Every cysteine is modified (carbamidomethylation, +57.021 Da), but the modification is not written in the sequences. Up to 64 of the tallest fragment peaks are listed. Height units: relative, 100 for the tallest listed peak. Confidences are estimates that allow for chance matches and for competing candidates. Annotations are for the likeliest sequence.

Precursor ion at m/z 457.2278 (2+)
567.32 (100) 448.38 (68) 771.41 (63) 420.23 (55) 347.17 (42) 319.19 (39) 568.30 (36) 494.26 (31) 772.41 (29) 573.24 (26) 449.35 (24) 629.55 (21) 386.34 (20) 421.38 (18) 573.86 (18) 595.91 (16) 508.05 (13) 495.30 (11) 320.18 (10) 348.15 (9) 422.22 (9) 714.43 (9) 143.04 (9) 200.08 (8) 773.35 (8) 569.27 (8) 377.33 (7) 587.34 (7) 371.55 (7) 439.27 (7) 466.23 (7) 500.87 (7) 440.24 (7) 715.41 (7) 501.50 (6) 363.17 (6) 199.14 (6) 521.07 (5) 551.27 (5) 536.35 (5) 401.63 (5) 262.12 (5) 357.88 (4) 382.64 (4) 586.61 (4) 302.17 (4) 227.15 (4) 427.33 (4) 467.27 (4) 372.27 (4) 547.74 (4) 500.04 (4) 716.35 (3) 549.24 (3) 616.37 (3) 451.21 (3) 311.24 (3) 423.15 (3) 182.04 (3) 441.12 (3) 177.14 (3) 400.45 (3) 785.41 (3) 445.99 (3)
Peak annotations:
y2 262.12
y3 363.17
y4 420.23
y5 567.32
y6 714.43
y7 771.41
y7++ 386.34
b2 143.04
b3 200.08
b4 347.17
b5 494.26
b6 551.27
y5-H2O 549.24
b3-H2O 182.04
a5 466.23
p-H2O++ 448.38
y4 13C 421.38
b5 13C 495.30
y5 13C 568.30
y7 13C 772.41
Sequence: AAGFFGTSR, probability 99%
Theoretical neutral mass: 912.4454 Da
Share of listed intensity explained: 60%
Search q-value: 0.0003
Organism: Chlamydomonas reinhardtii

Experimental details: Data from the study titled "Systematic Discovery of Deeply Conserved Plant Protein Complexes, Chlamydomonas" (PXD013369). The sample was obtained from Chlamydomonas reinhardtii. The protein sample was treated with trypsin for digestion. Fragments were measured at unit resolution, so match them within 0.5 m/z.